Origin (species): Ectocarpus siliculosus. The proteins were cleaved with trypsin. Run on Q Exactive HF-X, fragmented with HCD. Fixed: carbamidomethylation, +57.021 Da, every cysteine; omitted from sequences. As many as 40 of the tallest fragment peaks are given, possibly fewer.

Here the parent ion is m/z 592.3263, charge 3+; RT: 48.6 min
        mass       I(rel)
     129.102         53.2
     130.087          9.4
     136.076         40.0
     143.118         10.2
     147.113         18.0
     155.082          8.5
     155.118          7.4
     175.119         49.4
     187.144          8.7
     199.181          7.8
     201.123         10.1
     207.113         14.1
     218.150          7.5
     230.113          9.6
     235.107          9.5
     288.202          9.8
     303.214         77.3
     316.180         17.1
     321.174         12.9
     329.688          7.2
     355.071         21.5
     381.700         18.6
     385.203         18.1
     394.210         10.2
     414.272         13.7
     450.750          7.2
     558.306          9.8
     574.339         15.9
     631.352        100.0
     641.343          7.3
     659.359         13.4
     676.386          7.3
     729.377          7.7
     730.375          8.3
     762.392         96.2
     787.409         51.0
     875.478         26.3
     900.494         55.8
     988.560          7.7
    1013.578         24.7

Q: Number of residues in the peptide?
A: Residues: 16.

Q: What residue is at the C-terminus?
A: R (arginine).

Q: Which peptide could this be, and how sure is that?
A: KGPFQTQLLMGGVDKR, probability 0.99

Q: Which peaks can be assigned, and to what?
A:
- 155.082: GP internal
- 175.119: y(1)
- 207.113: b(4)-NH3++
- 230.113: QT internal
- 303.214: y(2)
- 316.180: y(6)++
- 321.174: b(6)-H2O++
- 381.700: y(7)++
- 385.203: b(7)-H2O++
- 394.210: b(7)++
- 450.750: b(8)++
- 558.306: b(5)
- 631.352: y(6)
- 641.343: b(6)-H2O
- 762.392: y(7)
- 787.409: b(7)
- 875.478: y(8)
- 900.494: b(8)
- 988.560: y(9)
- 1013.578: b(9)

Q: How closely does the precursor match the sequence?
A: That is an error of +0.6 ppm, since the calculated m/z is 592.3259.

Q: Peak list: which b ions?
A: b5, b7, b8 and b9.